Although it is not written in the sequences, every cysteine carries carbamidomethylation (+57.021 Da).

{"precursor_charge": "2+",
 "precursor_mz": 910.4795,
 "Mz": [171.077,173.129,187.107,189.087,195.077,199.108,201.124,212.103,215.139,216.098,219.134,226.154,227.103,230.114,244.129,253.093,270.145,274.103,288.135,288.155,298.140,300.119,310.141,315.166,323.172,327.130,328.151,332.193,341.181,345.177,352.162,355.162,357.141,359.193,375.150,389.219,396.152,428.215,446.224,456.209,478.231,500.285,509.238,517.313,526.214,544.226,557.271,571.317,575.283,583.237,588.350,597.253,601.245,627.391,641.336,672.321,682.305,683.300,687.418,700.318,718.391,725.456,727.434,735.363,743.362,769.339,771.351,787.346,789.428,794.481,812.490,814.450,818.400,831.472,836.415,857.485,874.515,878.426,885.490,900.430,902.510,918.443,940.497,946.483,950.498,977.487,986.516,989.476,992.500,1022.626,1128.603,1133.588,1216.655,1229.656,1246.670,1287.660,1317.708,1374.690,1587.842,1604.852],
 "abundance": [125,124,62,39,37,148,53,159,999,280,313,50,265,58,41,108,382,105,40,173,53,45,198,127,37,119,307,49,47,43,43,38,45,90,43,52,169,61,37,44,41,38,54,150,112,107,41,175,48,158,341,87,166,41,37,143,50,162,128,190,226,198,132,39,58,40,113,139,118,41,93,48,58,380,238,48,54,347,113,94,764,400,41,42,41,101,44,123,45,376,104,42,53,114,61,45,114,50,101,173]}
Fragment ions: y2 +SL at 219.13; y9 at 918.44; y10 +A at 989.48; y15 at 1604.85; b2 +TN at 216.10; b3 +V at 315.17; b5 +KQ at 571.32; b6 +F at 718.39; b7 +I at 831.47; b8 +A at 902.51; b9++ +P at 500.29; b10 +E at 1128.60; b11 +T at 1229.66; y2-H2O at 201.12; y9-H2O at 900.43; b3-NH3 at 298.14; b7-NH3 at 814.45; b8-NH3 at 885.49; b14-NH3++ at 743.36; b16-NH3++ at 836.42; a8 at 874.52; int. GVS at 244.13; int. SEG at 274.10; int. PET-H2O at 310.14; int. PET at 328.15; int. TSEG at 375.15; int. QFI at 389.22; int. KQFI at 517.31; int. PETSE at 544.23; int. PETSEG at 601.25
Putative peptide: TNVKQFIAPETSEGVSL
ID confidence: 0.99
Molecular formula: C80H130N20O28
Monoisotopic mass: 1818.9363 Da
Share of listed intensity explained: 40%
Cleavages seen: 10 of 16
From protein: D-glucuronyl C5-epimerase (Glce, Q9EPS3)
Precursor neutral mass: 1818.944 Da

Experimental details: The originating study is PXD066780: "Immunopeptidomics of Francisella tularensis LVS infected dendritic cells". Keep in mind that nobody digested this sample with a protease before measuring it. The experiment used Q Exactive as its mass spectrometer.